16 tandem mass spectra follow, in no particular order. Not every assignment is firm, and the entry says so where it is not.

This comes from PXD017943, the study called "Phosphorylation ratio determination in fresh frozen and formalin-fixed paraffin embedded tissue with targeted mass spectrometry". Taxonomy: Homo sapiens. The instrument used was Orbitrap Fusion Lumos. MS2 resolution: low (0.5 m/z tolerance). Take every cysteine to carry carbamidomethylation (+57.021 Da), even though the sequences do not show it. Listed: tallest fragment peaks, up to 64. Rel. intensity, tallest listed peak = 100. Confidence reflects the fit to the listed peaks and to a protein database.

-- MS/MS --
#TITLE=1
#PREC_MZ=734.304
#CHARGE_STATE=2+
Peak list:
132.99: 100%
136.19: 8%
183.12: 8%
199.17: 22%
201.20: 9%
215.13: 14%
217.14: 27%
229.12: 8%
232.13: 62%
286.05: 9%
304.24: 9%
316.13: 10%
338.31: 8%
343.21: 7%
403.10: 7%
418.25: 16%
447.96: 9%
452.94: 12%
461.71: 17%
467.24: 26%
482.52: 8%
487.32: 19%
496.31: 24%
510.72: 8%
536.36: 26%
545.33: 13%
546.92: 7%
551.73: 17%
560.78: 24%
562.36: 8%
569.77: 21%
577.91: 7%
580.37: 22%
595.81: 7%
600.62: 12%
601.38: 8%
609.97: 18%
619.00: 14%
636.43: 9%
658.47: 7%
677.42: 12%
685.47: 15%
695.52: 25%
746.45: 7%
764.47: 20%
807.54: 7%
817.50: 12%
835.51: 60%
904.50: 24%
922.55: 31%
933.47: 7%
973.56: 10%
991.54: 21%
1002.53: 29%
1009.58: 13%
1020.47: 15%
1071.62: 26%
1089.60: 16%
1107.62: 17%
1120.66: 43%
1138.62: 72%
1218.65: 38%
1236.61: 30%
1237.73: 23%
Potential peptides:
* ISHELDS(+79.97)ASSEVN - secure, 99%
Mods: phosphorylation on S7
Bond coverage: 10 of 12
Protein: Osteopontin (SPP1, P10451)
Precursor neutral mass: 1466.593 Da
Assignments: y1 = 132.99, b11-H3PO4 = 1138.62, y2 = 232.13, b8-H3PO4 = 835.51, b9-H3PO4 = 922.55, b11 = 1236.61, b9-H2O = 1002.53, b4 = 467.24, b6 = 695.52, b5 = 580.37, b11-H3PO4(2+) = 569.77, b7-H3PO4 = 764.47, b9-H3PO4(2+) = 461.71, b10 = 1107.62, b8-H3PO4(2+) = 418.25, b10-H2O = 1089.60, prec-H3PO4(2+) = 685.47, b9 = 1020.47, y2-NH3 = 215.13, b10-H3PO4 = 1009.58, b6-H2O = 677.42, b2 = 201.20, b3 = 338.31, b2-H2O = 183.12, b5-H2O = 562.36, b9(2+) = 510.72, y3-H2O = 343.21, b8 = 933.47

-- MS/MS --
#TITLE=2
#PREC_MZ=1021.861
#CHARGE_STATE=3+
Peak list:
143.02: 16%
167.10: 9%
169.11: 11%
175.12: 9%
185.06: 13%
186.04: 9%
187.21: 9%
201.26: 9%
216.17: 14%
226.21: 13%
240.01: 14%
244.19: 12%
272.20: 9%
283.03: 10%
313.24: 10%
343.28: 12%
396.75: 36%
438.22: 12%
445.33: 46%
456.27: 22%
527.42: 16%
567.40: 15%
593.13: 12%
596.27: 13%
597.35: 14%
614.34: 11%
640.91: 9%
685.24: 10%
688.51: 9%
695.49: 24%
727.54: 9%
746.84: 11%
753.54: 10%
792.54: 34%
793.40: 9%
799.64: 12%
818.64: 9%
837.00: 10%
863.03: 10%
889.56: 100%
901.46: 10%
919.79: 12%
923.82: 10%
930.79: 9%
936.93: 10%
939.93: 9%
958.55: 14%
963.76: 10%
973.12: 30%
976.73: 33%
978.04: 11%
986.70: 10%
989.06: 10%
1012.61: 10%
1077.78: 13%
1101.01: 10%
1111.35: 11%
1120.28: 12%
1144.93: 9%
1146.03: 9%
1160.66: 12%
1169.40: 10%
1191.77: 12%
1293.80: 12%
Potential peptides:
* LSGINEIPRPFS(+79.97)PPVTSNTSPPPAAPLAR - probable, 95%
Mods: phosphorylation on S12
Bond coverage: 12 of 28
Protein: F-BAR domain only protein 2 (FCHO2, Q0JRZ9)
Precursor neutral mass: 3062.561 Da
Assignments: y9 = 889.56, y9(2+) = 445.33, y8(2+) = 396.75, y8 = 792.54, y10 = 976.73, y7 = 695.49, y4 = 456.27, y5 = 527.42, y10-H2O = 958.55, b6-NH3 = 597.35, y11 or b10 = 1077.78, b12-H3PO4 = 1293.80, y12 = 1191.77, b6 = 614.34, y22(2+) = 1169.40, y17(2+) = 837.00, b2 = 201.26, y1 = 175.12, b7 = 727.54

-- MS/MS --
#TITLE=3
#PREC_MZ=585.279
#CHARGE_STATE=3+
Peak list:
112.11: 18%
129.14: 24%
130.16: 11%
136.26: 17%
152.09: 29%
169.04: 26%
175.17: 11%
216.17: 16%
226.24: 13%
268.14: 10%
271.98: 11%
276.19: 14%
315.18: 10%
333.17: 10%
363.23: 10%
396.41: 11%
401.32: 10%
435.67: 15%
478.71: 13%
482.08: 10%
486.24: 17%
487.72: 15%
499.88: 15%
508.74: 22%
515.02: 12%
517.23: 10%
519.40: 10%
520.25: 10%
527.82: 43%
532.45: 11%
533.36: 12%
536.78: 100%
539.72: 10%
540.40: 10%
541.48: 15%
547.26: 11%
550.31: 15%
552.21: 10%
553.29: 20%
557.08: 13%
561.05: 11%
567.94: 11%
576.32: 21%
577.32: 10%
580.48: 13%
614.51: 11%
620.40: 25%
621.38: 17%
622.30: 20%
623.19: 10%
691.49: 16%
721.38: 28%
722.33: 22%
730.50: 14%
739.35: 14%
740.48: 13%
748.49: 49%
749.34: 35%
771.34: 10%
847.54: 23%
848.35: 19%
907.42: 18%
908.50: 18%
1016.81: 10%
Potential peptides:
* RASS(+79.97)ASVPAVGASAEGTR - uncertain, 55%
* RAS(+79.97)SASVPAVGASAEGTR - uncertain, 40%
Too few site-determining ions to place the modification firmly.
Protein: Pantothenate kinase 2, mitochondrial (PANK2, Q9BZ23)
Precursor neutral mass: 1752.815 Da
Assignments under the best match: y8 = 748.49, b7-H2O = 721.38, y6 = 620.40, y9 = 847.54, b5 = 553.29, b6-H2O = 622.30, b9 = 907.42, y7 = 691.49, b7 = 739.35, y2 = 276.19, y5 = 533.36, b11(2+) = 532.45, y1 = 175.17, b12(2+) = 567.94, b6-H2O+i = 623.19, y3 = 333.17, b3 or y3-H2O = 315.18

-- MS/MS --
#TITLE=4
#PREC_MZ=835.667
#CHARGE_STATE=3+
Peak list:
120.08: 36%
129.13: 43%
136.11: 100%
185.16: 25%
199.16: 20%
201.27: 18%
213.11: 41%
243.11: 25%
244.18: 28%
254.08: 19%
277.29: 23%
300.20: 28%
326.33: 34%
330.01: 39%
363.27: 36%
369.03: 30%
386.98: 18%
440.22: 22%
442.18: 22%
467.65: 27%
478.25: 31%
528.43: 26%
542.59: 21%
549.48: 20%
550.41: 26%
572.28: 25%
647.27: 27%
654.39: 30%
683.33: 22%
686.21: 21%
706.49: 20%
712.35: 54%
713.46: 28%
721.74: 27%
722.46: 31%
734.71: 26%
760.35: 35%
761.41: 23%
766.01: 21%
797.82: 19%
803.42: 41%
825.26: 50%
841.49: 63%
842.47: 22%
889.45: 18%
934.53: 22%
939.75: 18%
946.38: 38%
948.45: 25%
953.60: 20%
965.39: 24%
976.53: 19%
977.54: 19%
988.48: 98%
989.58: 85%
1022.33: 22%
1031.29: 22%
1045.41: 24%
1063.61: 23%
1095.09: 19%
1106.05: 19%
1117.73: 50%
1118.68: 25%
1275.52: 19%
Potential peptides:
* KDS(+79.97)EGYSESPDLEFEYADTDK - favoured, 75%
* KDSEGYS(+79.97)ESPDLEFEYADTDK - outside chance, 10%
* KDSEGY(+79.97)SESPDLEFEYADTDK - outside chance, 5%
Too few site-determining ions to place the modification firmly.
Protein: Striatin-interacting protein 1 (STRIP1, Q5VSL9)
Precursor neutral mass: 2503.979 Da
Assignments under the best match: imm. Y = 136.11, y8 = 988.48, y7 = 841.49, y6 = 712.35, y9 = 1117.73, y1-H2O = 129.13, prec-H3PO4(3+) = 803.42, y3 = 363.27, imm. F = 120.08, b6 = 760.35, y4 = 478.25, y6+i = 713.46, b2 = 244.18, y12(2+) = 721.74, y9+i = 1118.68, b9-H3PO4 or b17-H3PO4(2+) = 965.39, b9-H2O = 1045.41, y7+i = 842.47, b4-H3PO4 = 442.18, b8 = 976.53, b11 = 1275.52

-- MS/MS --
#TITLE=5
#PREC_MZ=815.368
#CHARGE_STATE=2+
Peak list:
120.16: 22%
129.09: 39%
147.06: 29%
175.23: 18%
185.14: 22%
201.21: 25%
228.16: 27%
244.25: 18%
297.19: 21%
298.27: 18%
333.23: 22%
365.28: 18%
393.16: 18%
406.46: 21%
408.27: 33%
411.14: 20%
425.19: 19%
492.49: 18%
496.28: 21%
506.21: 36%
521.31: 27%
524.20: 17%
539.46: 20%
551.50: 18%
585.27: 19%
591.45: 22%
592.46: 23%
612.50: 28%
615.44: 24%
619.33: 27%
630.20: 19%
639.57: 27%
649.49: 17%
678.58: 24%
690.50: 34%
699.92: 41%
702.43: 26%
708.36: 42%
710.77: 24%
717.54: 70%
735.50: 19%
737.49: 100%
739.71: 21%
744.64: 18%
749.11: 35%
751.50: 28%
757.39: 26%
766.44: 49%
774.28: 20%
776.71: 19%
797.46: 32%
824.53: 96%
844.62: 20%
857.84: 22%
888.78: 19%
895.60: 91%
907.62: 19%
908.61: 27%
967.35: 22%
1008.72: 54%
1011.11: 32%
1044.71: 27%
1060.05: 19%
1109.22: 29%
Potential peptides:
* S(+79.97)SSS(+79.97)LLASPGHISVK - outside chance, 35%
* SSS(+79.97)S(+79.97)LLASPGHISVK - outside chance, 30%
* SS(+79.97)SS(+79.97)LLASPGHISVK - outside chance, 10%
* S(+79.97)SS(+79.97)SLLASPGHISVK - outside chance, 10%
Too few site-determining ions to place the modification firmly.
Protein: Extended synaptotagmin-2 (ESYT2, A0FGR8)
Precursor neutral mass: 1628.721 Da
Assignments under the best match: y7 = 737.49, y8 = 824.53, y9 = 895.60, y10 = 1008.72, prec-H3PO4(2+) = 766.44, b7-H3PO4 = 708.36, y1-H2O = 129.09, y1 = 147.06, y13-H3PO4(2+) = 639.57, y2-H2O = 228.16, y3 = 333.23, b4-H3PO4 = 411.14, b3-H3PO4 = 244.25, b5-H3PO4 = 524.20, b12(2+) = 649.49

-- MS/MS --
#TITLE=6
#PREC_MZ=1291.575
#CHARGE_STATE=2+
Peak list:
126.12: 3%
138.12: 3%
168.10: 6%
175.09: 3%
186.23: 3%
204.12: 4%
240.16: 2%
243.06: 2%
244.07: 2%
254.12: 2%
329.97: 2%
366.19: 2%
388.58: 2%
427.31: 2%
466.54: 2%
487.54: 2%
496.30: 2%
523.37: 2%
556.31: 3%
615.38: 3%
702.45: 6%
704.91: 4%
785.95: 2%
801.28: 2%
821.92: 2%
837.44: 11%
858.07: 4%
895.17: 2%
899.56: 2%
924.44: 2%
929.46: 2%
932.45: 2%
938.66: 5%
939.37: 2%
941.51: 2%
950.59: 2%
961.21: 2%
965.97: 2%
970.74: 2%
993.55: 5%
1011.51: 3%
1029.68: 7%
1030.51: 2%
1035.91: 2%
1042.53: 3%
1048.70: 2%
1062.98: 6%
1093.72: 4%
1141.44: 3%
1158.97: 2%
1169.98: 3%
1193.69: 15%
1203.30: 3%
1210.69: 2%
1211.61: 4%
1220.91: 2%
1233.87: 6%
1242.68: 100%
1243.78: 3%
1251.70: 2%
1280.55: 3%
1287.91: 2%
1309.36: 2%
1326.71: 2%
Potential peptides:
* GAVAAEGAS(+79.97)DTEREEPTESQGLAAR - secure, 98%
Mods: phosphorylation on S9
Bond coverage: 8 of 24
Protein: PHD and RING finger domain-containing protein 1 (PHRF1, Q9P1Y6)
Precursor neutral mass: 2581.135 Da
Assignments: prec-H3PO4(2+) = 1242.68, y15(2+) = 837.44, y10 = 1029.68, y7 = 702.45, y19-H3PO4(2+) = 993.55, y21-H3PO4(2+) = 1093.72, y1 = 175.09, b7 = 556.31, y19(2+) = 1042.53, y6 = 615.38, y10-H2O = 1011.51, y10+i = 1030.51, y9 = 932.45, b14-H3PO4 = 1326.71

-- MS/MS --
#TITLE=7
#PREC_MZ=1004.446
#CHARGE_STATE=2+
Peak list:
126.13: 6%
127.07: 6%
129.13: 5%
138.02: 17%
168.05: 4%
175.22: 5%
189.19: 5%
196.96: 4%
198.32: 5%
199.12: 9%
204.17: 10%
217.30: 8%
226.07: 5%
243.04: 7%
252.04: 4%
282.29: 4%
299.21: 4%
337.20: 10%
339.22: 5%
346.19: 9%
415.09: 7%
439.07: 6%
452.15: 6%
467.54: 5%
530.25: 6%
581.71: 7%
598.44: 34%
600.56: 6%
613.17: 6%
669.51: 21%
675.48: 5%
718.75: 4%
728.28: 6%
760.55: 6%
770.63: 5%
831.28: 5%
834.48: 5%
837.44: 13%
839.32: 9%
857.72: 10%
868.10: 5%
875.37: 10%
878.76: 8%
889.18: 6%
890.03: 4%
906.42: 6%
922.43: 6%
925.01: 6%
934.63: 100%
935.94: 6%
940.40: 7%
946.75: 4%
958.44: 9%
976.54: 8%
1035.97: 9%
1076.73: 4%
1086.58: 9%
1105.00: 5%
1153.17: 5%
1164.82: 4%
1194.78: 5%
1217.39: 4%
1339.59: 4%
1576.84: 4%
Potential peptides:
* ESES(+79.97)ESDETPPAAPQLIK - uncertain, 50%
* ESESES(+79.97)DETPPAAPQLIK - uncertain, 40%
Too few site-determining ions to place the modification firmly.
Protein: H/ACA ribonucleoprotein complex subunit DKC1 (DKC1, O60832)
Precursor neutral mass: 2006.877 Da
Assignments under the best match: y9 = 934.63, y5 = 598.44, y6 = 669.51, y8 = 837.44, b8-H3PO4 = 875.37, b2-H2O = 199.12, b3 = 346.19, b2 = 217.30, b9-H3PO4 = 976.54, b4-H3PO4 = 415.09, y1-H2O = 129.13, a2 = 189.19, b12 = 1339.59, y11 = 1164.82

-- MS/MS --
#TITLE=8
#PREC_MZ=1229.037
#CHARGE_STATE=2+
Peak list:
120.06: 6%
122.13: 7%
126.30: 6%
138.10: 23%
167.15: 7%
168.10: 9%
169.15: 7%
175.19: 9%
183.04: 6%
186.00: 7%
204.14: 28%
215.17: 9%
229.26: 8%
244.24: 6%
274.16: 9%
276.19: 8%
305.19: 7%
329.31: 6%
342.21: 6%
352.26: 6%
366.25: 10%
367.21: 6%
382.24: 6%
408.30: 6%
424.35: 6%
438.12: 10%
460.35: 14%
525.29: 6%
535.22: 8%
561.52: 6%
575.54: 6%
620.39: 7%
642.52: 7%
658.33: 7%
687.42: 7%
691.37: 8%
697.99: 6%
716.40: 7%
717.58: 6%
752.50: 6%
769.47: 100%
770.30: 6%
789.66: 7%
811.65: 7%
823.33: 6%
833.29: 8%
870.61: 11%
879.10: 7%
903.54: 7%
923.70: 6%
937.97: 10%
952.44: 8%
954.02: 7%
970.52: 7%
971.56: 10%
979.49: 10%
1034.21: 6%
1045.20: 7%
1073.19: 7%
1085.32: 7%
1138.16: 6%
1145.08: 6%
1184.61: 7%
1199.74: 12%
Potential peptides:
* DVATS(+79.97)PIS(+79.97)PTENNTTPPDALTR - favoured, 70%
* DVAT(+79.97)SPIS(+79.97)PTENNTTPPDALTR - outside chance, 15%
Too few site-determining ions to place the modification firmly.
Protein: Serine/threonine-protein kinase PAK 1 (PAK1, Q13153)
Precursor neutral mass: 2456.059 Da
Assignments under the best match: y7 = 769.47, y4 = 460.35, y11 = 1199.74, y8 = 870.61, y9 = 971.56, y1 = 175.19, b2 = 215.17, y2 = 276.19, b8-H3PO4 = 833.29, y20-H3PO4(2+) = 1073.19, y7+i = 770.30, y7-NH3 = 752.50

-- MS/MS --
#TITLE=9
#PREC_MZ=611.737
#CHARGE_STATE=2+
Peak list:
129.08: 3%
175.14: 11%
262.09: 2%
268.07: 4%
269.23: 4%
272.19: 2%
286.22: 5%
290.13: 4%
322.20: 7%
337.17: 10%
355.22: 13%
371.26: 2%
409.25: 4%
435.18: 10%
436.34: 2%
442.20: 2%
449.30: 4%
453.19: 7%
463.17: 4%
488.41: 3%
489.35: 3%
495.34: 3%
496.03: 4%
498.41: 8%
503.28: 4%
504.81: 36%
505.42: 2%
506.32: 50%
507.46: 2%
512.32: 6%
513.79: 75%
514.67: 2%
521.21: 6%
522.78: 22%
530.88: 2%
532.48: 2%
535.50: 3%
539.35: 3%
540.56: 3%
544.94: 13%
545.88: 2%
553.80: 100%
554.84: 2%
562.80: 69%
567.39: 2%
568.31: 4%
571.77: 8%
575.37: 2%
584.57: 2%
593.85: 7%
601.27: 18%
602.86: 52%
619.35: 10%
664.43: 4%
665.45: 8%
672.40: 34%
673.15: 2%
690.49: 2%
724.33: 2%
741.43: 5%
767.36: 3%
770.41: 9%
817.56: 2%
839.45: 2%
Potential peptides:
* ERS(+79.97)PS(+79.97)PSFR - secure, 98%
Mods: phosphorylation on S3 and phosphorylation on S5
Bond coverage: 6 of 8
Protein: Choline-phosphate cytidylyltransferase A (PCYT1A, P49585)
Precursor neutral mass: 1221.459 Da
Assignments: prec-H3PO4(2+) = 562.80, prec-H2O(2+) = 602.86, y4 = 506.32, y6-H3PO4 = 672.40, b3-H3PO4 = 355.22, y1 = 175.14, b5-H3PO4 = 619.35, b3-H2O = 435.18, y5(2+) or y6-H3PO4(2+) = 337.17, y6 = 770.41, y8-H3PO4(2+) = 498.41, b3 = 453.19, y2 = 322.20, b2 = 286.22, y3 = 409.25, y4-NH3 = 489.35, y7-H3PO4 = 839.45, y4+i = 507.46, y5-H3PO4 = 575.37, b3-H2O+i = 436.34

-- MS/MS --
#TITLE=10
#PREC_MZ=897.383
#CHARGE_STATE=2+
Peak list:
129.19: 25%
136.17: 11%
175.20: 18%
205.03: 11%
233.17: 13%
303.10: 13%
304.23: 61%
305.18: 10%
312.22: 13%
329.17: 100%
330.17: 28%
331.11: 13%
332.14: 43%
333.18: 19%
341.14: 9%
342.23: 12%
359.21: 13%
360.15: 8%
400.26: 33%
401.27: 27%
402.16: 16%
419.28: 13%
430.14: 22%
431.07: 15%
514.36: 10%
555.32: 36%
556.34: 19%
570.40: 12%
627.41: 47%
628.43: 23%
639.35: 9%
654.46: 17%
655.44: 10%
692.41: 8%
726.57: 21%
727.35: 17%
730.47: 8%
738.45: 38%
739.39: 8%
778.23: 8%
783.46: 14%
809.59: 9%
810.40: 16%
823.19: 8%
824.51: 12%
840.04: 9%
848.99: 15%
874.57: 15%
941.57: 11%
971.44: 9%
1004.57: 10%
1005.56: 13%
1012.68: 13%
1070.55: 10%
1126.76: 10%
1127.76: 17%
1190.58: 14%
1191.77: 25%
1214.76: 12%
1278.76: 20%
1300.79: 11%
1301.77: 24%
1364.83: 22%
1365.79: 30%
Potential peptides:
* S(+79.97)YVSSGEMM(+15.99)VGGLAPGR - favoured, 70%
* S(+79.97)YVSSGEM(+15.99)MVGGLAPGR - outside chance, 25%
Too few site-determining ions to place the modification firmly.
Protein: Glial fibrillary acidic protein (GFAP, P14136)
Precursor neutral mass: 1792.751 Da
Assignments under the best match: y3 = 329.17, y7 = 627.41, b3-H3PO4 = 332.14, y4 = 400.26, y7+i = 628.43, b3 = 430.14, y8 = 726.57, y1 = 175.20, y12 = 1190.58, y3-NH3 = 312.22, b4-H3PO4 = 419.28, a2 = 303.10, b2 = 331.11, b2-H3PO4 = 233.17, y6 = 570.40, imm. Y = 136.17, y10 = 1004.57, y13(2+) = 639.35, b7-H3PO4 = 692.41

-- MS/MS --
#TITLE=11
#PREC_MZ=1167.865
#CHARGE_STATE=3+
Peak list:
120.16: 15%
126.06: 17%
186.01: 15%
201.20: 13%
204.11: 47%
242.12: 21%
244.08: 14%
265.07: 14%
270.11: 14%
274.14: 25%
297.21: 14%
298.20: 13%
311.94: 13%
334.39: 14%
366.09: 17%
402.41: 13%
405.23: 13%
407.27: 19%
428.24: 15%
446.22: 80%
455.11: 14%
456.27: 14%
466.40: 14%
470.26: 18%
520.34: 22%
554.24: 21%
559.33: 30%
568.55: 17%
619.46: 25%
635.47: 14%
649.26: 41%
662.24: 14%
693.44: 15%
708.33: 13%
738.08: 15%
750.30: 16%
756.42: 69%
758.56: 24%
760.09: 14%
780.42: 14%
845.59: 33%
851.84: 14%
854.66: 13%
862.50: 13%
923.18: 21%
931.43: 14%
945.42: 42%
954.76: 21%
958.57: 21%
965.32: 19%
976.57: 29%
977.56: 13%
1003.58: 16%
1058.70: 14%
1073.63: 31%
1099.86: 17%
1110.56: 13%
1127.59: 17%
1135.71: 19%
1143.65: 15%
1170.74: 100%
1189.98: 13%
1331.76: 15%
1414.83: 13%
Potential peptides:
* LQYDVEDIIT(+79.97)PEPETS(+79.97)PPFPDLSAQLPSSR - favoured, 75%
* LQYDVEDIIT(+79.97)PEPET(+79.97)SPPFPDLSAQLPSSR - outside chance, 20%
Too few site-determining ions to place the modification firmly.
Protein: Syntaxin-binding protein 5-like (STXBP5L, Q9Y2K9)
Precursor neutral mass: 3500.573 Da
Assignments under the best match: y11 = 1170.74, y4 = 446.22, y14(2+) = 756.42, y8 = 845.59, y10 = 1073.63, y5 = 559.33, b8 = 976.57, b5 = 619.46, y7 = 758.56, b4 = 520.34, b2 = 242.12, y18-H3PO4(2+) or y17(2+) = 954.76, y9 = 958.57, y18(2+) = 1003.58, imm. F = 120.16, y4-H2O = 428.24, y13 = 1414.83, b3 = 405.23, b8+i = 977.56

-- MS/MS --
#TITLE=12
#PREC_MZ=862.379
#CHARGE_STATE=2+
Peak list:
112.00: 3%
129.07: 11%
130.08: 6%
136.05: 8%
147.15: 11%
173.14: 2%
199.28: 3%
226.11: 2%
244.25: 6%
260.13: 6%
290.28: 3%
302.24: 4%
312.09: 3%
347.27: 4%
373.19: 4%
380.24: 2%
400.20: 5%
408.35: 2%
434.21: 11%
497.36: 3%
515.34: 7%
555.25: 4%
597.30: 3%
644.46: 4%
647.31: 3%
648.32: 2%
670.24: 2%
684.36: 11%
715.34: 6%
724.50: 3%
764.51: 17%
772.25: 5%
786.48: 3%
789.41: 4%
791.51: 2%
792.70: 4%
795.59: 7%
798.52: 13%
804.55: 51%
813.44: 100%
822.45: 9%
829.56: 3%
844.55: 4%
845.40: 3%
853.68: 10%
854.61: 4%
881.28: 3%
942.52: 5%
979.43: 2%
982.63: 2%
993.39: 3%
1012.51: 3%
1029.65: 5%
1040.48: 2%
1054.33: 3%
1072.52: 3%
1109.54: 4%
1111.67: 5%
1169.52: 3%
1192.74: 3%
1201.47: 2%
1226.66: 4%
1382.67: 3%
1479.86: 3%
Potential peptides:
* RSSS(+79.97)DEQGLSYSSLK - favoured, 70%
* RSS(+79.97)SDEQGLSYSSLK - outside chance, 20%
* RS(+79.97)SSDEQGLSYSSLK - outside chance, 10%
Too few site-determining ions to place the modification firmly.
Protein: Interleukin-1 receptor accessory protein (IL1RAP, Q9NPH3)
Precursor neutral mass: 1722.743 Da
Assignments under the best match: prec-H3PO4(2+) = 813.44, y4 = 434.21, y6 = 684.36, a1 or y1-H2O = 129.07, y1 = 147.15, prec-H2O(2+) = 853.68, imm. Y = 136.05, b5-H3PO4 = 515.34, b2 = 244.25, y2 = 260.13, y10 = 1111.67, b9-H3PO4 = 942.52, b4-H3PO4 = 400.20, b7-H3PO4 = 772.25, b10-H3PO4 = 1029.65, y11 = 1226.66, b10-H2O = 1109.54, y3 = 347.27, b6-H3PO4 = 644.46, y5 = 597.30, b14-H3PO4 = 1479.86, b8-H3PO4 = 829.56, y13-H3PO4 = 1382.67, b11-H3PO4 = 1192.74, a9 = 1012.51, b9 = 1040.48, b2-H2O = 226.11, y9 = 982.63

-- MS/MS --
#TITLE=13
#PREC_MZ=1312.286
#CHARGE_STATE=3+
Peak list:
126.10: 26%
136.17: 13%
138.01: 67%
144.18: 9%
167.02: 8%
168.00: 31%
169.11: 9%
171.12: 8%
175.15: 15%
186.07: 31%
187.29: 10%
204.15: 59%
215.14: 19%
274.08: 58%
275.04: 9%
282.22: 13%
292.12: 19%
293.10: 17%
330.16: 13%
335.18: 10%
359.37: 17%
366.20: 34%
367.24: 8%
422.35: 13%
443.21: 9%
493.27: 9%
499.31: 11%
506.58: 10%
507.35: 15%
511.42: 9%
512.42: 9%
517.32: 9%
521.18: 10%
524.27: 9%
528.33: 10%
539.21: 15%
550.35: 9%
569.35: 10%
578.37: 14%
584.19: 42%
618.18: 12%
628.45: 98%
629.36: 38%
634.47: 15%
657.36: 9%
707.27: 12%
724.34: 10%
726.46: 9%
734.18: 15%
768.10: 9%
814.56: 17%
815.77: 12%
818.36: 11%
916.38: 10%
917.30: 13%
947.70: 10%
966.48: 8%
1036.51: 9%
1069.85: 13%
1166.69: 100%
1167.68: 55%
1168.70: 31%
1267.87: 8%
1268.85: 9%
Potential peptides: no peptide assigned
Precursor neutral mass: 3933.836 Da

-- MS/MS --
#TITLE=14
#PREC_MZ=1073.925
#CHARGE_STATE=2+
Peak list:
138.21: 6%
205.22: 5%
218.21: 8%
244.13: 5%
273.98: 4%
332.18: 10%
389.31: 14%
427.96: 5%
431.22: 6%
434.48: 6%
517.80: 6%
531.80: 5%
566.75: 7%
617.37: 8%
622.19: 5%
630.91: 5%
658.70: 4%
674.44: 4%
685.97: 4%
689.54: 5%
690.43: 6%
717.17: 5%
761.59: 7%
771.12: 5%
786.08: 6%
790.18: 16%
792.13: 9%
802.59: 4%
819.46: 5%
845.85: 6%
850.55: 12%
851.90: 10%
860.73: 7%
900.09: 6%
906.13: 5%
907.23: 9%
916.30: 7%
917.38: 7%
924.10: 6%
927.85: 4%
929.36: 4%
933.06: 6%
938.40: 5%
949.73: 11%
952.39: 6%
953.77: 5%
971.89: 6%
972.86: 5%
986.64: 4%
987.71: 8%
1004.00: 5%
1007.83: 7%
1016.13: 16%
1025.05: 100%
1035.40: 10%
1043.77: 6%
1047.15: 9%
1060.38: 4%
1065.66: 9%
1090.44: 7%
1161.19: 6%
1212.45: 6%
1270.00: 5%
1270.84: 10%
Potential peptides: no peptide assigned
Precursor neutral mass: 2145.835 Da

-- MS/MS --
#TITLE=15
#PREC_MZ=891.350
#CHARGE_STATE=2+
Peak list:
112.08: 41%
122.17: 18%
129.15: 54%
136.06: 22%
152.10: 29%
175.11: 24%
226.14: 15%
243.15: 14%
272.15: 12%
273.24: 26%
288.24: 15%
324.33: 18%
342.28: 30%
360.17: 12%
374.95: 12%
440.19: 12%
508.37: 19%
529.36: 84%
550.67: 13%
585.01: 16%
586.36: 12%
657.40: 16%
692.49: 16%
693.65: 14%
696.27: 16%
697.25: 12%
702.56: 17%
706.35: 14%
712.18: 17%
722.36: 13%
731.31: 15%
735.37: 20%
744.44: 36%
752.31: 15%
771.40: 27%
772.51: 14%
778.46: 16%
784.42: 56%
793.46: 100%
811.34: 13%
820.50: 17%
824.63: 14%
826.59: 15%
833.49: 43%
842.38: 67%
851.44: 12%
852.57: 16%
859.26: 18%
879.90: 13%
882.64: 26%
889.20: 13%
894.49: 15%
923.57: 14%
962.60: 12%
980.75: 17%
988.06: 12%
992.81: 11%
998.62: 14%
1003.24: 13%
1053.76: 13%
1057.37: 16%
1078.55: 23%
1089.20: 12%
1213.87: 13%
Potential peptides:
* SGKS(+79.97)PS(+79.97)PSPTS(+79.97)PGSLR - probable, 85%
* SGKS(+79.97)PSPS(+79.97)PTS(+79.97)PGSLR - outside chance, 5%
Too few site-determining ions to place the modification firmly.
Mods: phosphorylation on S4, phosphorylation on S6 and phosphorylation on S11
Bond coverage: 8 of 15
Protein: Serine/threonine-protein kinase DCLK1 (DCLK1, O15075)
Precursor neutral mass: 1780.685 Da
Assignments under the best match: y5 = 529.36, prec-H3PO4(2+) = 842.38, b7-NH3 = 784.42, b4-H3PO4 = 342.28, b3 = 273.24, prec-H2O(2+) = 882.64, y1 = 175.11, y10 = 1078.55, y6 = 696.27, y2 = 288.24, y8 = 894.49, b4 = 440.19

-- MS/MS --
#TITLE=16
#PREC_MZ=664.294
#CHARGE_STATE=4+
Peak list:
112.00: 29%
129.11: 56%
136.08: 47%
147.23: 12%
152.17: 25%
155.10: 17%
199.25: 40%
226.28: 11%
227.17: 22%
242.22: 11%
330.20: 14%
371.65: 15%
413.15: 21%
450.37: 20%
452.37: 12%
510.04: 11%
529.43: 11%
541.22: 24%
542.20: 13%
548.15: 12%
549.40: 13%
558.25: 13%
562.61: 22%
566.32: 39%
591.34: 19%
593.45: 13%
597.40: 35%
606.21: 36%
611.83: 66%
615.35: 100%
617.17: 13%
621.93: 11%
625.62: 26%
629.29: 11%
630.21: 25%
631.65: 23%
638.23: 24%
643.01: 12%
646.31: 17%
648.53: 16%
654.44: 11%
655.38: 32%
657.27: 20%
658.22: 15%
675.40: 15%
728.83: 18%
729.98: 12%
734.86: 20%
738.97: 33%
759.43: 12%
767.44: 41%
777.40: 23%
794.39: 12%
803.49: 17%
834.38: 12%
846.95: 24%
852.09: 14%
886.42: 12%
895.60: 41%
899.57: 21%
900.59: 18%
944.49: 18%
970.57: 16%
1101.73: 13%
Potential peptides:
* LLKPGEEPSEYT(+79.97)DEEDTKDHNK - favoured, 75%
* LLKPGEEPSEYTDEEDT(+79.97)KDHNK - outside chance, 20%
Too few site-determining ions to place the modification firmly.
Protein: Membrane-associated progesterone receptor component 2 (PGRMC2, O15173)
Precursor neutral mass: 2653.147 Da
Assignments under the best match: y1-H2O = 129.11, imm. Y = 136.08, y15-H3PO4(2+) or y14(2+) = 895.60, b7 = 767.44, a2 = 199.25, y12-H3PO4(2+) = 738.97, y15(3+) = 630.21, y14-H3PO4(2+) = 846.95, b6 = 638.23, b2 = 227.17, b15(2+) = 899.57, y11-H3PO4(2+) = 657.27, y15(2+) = 944.49, y13-H3PO4(2+) = 803.49, y6(2+) = 371.65, y9(2+) = 558.25, y19-H3PO4(2+) or y18(2+) = 1101.73, y1 = 147.23, b4 = 452.37